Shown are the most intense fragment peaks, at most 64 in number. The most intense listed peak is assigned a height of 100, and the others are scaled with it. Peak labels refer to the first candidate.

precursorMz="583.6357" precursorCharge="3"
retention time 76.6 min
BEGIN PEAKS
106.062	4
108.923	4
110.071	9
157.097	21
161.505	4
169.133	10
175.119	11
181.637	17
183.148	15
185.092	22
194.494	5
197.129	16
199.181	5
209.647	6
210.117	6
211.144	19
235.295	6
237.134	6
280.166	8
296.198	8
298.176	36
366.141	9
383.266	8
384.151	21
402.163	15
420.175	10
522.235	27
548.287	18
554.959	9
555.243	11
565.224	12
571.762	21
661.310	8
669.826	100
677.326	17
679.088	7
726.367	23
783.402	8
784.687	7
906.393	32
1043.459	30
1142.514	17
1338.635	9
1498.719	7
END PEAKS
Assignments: 175.119 y1, 548.287 y4, 677.326 y5, 906.393 y7, 1043.459 y8, 522.235 y8++, 1142.514 y9, 571.762 y9++, 1338.635 y11, 669.826 y11++, 726.367 y12++, 185.092 b2, 298.176 b3, 661.310 y11-NH3++, 280.166 b3-H2O, 157.097 a2, 169.133 internal-PV-CO, 183.148 internal-PL-CO, 197.129 internal-PV, 211.144 internal-PL, 237.134 internal-VH, 296.198 internal-PVV, 110.071 immonium H
Candidates, best first:
1) SPLLPVVHNDEPFER, 99%
PTMs: none
Precursor error: -2.3 ppm
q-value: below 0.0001
Neutral mass: 1747.885 Da

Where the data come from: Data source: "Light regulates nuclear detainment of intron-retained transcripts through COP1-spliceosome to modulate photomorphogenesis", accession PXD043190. The specimen is from Arabidopsis thaliana. The digestion used trypsin. The fragmentation method was HCD, and the measurements were made on Orbitrap Fusion.